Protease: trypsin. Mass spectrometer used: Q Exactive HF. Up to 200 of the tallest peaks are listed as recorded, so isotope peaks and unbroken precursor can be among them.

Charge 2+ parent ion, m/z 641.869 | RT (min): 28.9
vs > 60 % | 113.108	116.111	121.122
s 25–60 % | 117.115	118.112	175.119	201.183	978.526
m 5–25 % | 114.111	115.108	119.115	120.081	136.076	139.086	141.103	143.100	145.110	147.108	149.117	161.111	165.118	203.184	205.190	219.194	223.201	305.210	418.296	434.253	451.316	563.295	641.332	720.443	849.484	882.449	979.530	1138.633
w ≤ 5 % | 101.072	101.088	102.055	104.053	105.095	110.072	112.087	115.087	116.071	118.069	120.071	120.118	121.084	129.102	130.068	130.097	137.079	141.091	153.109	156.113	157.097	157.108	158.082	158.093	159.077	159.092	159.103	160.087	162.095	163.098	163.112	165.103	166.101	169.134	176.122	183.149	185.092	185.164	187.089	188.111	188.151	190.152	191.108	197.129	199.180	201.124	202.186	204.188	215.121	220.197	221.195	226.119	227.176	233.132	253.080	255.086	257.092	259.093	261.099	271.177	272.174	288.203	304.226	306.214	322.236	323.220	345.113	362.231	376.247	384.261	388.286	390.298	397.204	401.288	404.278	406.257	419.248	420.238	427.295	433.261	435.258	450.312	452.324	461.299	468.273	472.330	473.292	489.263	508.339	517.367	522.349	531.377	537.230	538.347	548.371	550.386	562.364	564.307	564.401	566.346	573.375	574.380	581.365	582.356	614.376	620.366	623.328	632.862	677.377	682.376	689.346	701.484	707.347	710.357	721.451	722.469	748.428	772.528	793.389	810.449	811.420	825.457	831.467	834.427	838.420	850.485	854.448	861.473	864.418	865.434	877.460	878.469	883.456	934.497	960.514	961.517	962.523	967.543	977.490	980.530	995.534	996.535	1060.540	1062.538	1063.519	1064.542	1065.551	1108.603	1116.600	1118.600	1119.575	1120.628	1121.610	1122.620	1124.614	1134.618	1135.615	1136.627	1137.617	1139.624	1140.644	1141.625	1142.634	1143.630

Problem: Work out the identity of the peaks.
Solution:
175.119  y1
288.203  y2
401.288  y3
472.330  y4
573.375  y5
720.443  y6
849.484  y7
434.253  b1
563.295  b2
710.357  b3
811.420  b4
882.449  b5
995.534  b6
1108.603  b7
157.108  y1-H2O
158.093  y1-NH3
271.177  y2-NH3
384.261  y3-NH3
831.467  y7-H2O
793.389  b4-H2O
406.257  a1
682.376  a3
967.543  a6
632.862  precursor-H2O++
102.055  Imm-E
112.087  Imm-R-NH3
113.108  tag reporter
114.111  tag reporter
115.108  tag reporter
116.111  tag reporter
117.115  tag reporter
118.112  tag reporter
119.115  tag reporter
120.118  tag reporter
121.122  tag reporter
176.122  y1 iso1
435.258  b1 iso1
574.380  y5 iso1
721.451  y6 iso1
850.485  y7 iso1
883.456  b5 iso1
996.535  b6 iso1

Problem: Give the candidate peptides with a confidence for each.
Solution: (itraq8)-EEFTALLR
Match confidence: 0.99
Could also be: -

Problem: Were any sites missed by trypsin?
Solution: Zero.

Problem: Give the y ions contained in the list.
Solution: y1, y2, y3, y4, y5, y6 and y7.

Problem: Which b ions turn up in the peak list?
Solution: b1, b2, b3, b4, b5, b6 and b7.